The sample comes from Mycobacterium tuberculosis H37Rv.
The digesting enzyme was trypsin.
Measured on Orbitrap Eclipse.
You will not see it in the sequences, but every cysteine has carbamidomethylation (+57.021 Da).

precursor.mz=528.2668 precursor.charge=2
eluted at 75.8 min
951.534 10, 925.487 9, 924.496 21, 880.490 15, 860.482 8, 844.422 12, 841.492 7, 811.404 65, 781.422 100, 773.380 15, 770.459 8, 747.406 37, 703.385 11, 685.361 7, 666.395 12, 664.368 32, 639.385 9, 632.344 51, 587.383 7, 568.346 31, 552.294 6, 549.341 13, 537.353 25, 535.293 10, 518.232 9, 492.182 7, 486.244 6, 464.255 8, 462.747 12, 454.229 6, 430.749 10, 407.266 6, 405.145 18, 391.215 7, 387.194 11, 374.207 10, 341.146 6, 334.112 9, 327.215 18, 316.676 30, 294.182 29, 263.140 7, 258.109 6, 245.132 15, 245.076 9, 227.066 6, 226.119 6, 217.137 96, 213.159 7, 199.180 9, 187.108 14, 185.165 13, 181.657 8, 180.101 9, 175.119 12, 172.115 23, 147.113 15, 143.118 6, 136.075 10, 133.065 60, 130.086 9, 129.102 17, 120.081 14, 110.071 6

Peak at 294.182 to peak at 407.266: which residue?
For a gap of 113.084, the match is leucine or isoleucine (L/I), with residue mass 113.084.

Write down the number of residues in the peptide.
Peptide length = 9 residues.

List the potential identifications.
MLM[Oxidation]DAAIFK - 99%

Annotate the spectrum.
120.081: imm(F) | 129.102: y1-H2O | 130.086: y1-NH3 | 147.113: y1 | 217.137: a2 | 245.132: b2 | 258.109: internal DAA | 294.182: y2 | 405.145: internal M[Oxidation]DAA | 407.266: y3 | 430.749: y8-CH4SO^2 | 454.229: y8-NH3^2 | 462.747: y8^2 | 549.341: y5 | 664.368: y6 | 747.406: y7-CH4SO | 811.404: y7 | 924.496: y8
Further peaks fit a co-eluting peptide: RGLPIEDVAPAGM[Oxidation]LK (3+), giving 327.215: b3 | 464.255: y4 | 535.293: y5 | 537.353: b5 | 632.344: y6 | 666.395: b6 | 703.385: y7 | 781.422: b7 | 880.490: b8